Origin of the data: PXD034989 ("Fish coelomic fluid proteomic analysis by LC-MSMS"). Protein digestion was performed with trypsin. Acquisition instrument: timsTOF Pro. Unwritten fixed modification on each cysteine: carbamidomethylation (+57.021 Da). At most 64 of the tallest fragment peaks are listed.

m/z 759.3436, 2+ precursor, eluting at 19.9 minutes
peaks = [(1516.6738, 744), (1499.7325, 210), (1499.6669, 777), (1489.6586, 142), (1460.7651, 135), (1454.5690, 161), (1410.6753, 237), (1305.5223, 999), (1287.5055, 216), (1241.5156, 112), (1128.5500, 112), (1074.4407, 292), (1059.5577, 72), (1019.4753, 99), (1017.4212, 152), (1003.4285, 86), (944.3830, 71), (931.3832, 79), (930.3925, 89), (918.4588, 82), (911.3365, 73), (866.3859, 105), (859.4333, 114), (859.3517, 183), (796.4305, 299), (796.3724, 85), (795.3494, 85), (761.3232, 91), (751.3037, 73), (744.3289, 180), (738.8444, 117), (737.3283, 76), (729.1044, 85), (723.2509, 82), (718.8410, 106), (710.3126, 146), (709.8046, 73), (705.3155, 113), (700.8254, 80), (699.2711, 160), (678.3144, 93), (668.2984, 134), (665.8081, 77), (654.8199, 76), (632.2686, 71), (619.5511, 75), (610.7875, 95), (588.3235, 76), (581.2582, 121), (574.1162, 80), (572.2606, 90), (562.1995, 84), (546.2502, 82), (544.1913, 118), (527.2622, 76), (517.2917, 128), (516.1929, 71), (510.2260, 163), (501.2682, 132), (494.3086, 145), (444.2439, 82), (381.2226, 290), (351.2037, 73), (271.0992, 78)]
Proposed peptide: VISGSGSADYADTM[+15.9949]K
Conf.: 99%
Modified residues: oxidation on M14
Monoisotopic mass: 1516.6715 Da
Error: +0.7 ppm
Intensity explained: 30%
Bonds covered: 9 of 14
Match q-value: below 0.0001
Neutral mass: 1516.673 Da
Order not shown by the fragments: S3-S5, D12-K15
Assigned peaks: 510.23 y4, 581.26 y5, 744.33 y6, 859.35 y7, 930.39 y8, 1017.42 y9, 1074.44 y10, 1305.52 y13, 709.80 y14(2+), 444.24 b5, 501.27 b6, 795.35 y7-CH4SO, 866.39 y8-CH4SO, 1287.51 y13-H2O